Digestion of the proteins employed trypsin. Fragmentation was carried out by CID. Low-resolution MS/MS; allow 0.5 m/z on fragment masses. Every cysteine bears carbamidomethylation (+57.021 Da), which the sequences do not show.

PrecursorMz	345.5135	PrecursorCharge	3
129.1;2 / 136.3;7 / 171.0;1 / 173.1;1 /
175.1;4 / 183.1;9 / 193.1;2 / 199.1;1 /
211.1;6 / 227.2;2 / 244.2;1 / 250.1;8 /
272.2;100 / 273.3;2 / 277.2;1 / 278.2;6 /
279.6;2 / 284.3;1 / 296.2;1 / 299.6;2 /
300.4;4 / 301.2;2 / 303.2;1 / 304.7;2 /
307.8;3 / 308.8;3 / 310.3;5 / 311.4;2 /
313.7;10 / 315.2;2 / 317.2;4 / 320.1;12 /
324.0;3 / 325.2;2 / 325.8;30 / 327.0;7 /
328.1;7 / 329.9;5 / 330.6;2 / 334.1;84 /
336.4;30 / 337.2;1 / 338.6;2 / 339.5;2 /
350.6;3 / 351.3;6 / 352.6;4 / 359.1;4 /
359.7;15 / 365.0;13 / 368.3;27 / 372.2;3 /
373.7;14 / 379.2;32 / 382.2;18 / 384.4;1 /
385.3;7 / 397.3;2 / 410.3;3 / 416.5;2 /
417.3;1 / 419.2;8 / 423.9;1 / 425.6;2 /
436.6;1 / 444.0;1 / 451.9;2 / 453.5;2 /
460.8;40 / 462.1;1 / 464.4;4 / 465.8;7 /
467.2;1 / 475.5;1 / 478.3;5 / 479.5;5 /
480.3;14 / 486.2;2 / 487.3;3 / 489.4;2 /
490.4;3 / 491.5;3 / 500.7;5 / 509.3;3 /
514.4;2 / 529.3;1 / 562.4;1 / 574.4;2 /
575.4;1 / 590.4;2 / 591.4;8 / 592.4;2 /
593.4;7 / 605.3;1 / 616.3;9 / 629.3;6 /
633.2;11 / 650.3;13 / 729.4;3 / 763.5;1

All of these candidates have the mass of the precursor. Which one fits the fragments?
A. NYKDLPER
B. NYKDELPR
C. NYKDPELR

Option B. In terms of matched b and y ions, the counts are 7 for A, 15 for B and 9 for C.

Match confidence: 99%
Identified fragments: 175.1 y1, 250.1 a2, 272.2 y2, 278.2 b2, 325.8 b5++, 368.3 y3-NH3, 373.7 b6-NH3++ or b6-H2O++, 379.2 y6++, 382.2 b6++, 385.3 y3, 460.8 y7++, 629.3 y5, 633.2 b5-NH3, 650.3 b5